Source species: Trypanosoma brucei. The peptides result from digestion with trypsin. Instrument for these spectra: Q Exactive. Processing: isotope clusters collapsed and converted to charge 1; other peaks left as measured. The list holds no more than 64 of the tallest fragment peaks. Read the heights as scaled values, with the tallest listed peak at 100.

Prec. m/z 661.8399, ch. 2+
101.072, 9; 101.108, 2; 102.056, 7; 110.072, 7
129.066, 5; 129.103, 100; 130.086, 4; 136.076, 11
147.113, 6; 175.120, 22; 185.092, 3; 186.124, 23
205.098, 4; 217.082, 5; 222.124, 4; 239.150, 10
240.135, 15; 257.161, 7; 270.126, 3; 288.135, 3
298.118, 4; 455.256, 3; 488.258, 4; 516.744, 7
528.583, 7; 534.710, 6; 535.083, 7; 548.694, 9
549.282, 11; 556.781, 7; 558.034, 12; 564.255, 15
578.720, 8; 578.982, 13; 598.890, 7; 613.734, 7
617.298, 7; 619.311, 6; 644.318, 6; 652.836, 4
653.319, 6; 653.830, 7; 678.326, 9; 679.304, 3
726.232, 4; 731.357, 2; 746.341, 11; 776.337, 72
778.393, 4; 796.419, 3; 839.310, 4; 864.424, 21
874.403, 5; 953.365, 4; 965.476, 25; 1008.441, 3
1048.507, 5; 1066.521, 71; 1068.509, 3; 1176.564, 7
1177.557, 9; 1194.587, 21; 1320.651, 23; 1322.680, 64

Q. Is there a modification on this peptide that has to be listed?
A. Yes, list carbamidomethylation on C10.

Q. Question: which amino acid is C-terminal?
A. R = arginine.

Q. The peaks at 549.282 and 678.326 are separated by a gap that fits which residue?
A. The interval measures 129.044 and matches glutamate (E), residue mass 129.043.

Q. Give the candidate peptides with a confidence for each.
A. KQTTSVETLC[Carbamidomethyl]R
Probability correct: 99%

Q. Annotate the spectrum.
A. {"y9+": 1066.521, "p+": 1322.680, "y8+": 965.476, "y1+": 175.120, "y7+": 864.424, "y10+": 1194.587, "b2-NH3+": 240.135, "y4+": 549.282, "b2-H2O+": 239.150, "y5+": 678.326, "y10-NH3+": 1177.557, "immonium Q": 101.072, "y10-H2O+": 1176.564, "b2+": 257.161, "immonium E": 102.056, "y9-H2O+": 1048.507, "p-H2O++": 652.836, "a1+": 101.108}